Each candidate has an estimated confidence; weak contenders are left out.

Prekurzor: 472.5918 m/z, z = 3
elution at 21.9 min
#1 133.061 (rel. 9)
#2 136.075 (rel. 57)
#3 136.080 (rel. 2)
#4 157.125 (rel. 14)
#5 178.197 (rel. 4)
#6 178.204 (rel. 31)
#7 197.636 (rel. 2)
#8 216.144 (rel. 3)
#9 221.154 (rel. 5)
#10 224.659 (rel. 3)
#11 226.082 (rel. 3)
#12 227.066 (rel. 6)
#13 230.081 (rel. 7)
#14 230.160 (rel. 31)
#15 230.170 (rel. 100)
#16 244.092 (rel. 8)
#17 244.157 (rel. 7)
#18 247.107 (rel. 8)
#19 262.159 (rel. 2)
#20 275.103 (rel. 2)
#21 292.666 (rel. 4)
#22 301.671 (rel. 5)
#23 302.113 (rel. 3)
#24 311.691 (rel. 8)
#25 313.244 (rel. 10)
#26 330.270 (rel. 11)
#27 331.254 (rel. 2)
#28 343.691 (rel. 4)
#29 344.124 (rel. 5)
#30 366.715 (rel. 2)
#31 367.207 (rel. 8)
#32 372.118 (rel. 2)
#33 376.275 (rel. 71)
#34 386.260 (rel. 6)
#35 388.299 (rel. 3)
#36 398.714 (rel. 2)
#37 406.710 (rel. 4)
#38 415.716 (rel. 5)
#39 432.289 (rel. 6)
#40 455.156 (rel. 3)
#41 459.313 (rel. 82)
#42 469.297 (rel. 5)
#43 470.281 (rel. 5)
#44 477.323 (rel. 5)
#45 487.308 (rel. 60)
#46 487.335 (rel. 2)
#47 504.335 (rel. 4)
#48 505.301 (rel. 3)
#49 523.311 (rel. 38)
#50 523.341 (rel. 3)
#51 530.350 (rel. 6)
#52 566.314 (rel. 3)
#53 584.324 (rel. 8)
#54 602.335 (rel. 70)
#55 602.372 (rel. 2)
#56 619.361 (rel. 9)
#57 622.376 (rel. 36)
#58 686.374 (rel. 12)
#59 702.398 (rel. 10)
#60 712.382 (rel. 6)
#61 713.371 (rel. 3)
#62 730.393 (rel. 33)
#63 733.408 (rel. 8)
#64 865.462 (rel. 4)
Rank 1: K(+229.16)EDQYM(+15.99)K(+229.16) (50%); else (+229.16)-KEDQYM(+15.99)K(+229.16) (5%); else something unlisted (45%)
Neutral mass: 1414.754 Da
Fragment assignments (top candidate): Imm-Y = 136.075 | y2-CH4SO(2+) = 230.160 | whole tag = 230.170 | internal DQ = 244.092 | b2(2+) = 244.157 | y2(2+) = 262.159 | b3-H2O(2+) = 292.666 | b3(2+) = 301.671 | y3-CH4SO(2+) = 311.691 | a1 = 330.270 | y3(2+) = 343.691 | y1 = 376.275 | a2 = 459.313 | b2-H2O = 469.297 | b2-NH3 = 470.281 | b2 = 487.308 | y2-H2O = 505.301 | y2 = 523.311 | b3-H2O = 584.324 | b3 = 602.335 | y3-CH4SO = 622.376 | y3 = 686.374 | a4 = 702.398 | b4-H2O = 712.382 | b4-NH3 = 713.371 | b4 = 730.393 | y5-CH4SO = 865.462

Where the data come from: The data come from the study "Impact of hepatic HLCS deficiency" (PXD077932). The specimen is from Mus musculus. Experimental condition: run type: fraction series; material: liver; genotype: Hlcs floxed; time: 24 h fasted; tmt mix: eGFP-injected control and iCre-injected Hlcs liver knockout; fraction: 20. Peptides were generated by digestion with trypsin. Fragmentation: HCD; instrument: Orbitrap Fusion Lumos.